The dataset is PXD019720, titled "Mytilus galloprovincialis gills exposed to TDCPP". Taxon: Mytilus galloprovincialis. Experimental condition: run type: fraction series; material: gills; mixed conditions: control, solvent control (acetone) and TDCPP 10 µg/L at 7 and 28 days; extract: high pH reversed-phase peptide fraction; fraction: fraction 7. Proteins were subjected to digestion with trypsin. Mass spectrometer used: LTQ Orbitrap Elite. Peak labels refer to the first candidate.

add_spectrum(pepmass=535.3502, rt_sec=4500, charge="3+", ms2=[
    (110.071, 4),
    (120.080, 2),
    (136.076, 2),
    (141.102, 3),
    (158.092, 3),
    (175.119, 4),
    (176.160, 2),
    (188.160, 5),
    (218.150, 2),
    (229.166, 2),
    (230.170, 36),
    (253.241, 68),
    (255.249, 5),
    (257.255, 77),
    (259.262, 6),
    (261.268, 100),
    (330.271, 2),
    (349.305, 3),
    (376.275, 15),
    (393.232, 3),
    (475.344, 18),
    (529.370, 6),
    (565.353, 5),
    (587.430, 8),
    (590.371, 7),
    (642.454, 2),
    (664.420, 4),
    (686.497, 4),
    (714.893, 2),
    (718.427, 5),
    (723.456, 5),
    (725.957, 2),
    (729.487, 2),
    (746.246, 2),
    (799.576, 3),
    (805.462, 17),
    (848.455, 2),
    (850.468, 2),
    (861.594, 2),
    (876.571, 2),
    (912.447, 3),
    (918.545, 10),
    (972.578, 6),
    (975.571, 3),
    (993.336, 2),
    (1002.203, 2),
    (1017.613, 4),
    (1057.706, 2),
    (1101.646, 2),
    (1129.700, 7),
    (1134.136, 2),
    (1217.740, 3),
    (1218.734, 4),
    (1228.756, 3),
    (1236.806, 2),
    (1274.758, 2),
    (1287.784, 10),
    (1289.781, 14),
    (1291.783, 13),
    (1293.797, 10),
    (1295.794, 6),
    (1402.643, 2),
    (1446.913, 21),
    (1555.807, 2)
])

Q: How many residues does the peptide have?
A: It has 8 residues.

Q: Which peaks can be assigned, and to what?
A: 230.170 whole tag, 376.275 y1, 475.344 y2, 565.353 b6++, 587.430 b1, 590.371 y3, 686.497 b2, 718.427 y4, 799.576 b3, 805.462 y5, 918.545 y6, 1017.613 y7, 1129.700 b6, 1228.756 b7

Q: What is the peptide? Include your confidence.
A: [+229.1629]-K[+229.1629]VLSQDVK[+229.1629]
Probability: 99%

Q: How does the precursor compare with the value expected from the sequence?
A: From the calculated m/z, 535.3499, an error of +0.6 ppm follows.

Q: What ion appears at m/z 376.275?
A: The peak at m/z 376.275 comes from y1, that is, the last residue (K), charge 1+.

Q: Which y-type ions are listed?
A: y1, y2, y3, y4, y5, y6 and y7.

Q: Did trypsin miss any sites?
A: 1; cleavage was missed after K1.